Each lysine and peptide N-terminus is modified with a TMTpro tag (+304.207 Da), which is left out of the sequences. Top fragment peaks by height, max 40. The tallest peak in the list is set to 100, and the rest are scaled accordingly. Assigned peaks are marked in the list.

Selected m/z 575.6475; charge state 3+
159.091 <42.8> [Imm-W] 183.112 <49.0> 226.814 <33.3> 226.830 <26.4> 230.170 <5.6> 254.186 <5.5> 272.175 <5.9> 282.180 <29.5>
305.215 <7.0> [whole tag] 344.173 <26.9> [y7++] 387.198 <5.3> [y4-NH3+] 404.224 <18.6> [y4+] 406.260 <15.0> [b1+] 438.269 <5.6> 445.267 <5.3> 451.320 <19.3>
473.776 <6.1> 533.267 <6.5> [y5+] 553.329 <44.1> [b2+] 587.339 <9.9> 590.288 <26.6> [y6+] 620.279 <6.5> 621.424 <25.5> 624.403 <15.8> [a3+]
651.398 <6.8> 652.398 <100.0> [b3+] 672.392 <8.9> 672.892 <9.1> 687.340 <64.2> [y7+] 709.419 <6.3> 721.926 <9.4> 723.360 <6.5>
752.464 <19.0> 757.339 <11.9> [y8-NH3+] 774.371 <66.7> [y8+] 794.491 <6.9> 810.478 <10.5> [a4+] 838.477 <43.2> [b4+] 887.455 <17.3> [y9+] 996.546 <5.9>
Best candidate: TFVWISPGEAGTR - confident, 99%
Modified residues: only the fixed ones | Matched intensity: 63% | Bonds covered: 9 of 12 | Taxon: Bdellovibrio bacteriovorus | Measured neutral mass: 1723.921 Da | Order not fixed by the main ion series: A10-R13

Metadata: The sample derives from Bdellovibrio bacteriovorus HD100. Sample conditions: strain: HD100 and K-12 MG1655; material: cell pellet; genotype: wild type; medium: Ca/HEPES buffer. Digestion was done with trypsin. Measurements were performed with Orbitrap Fusion Lumos as the instrument.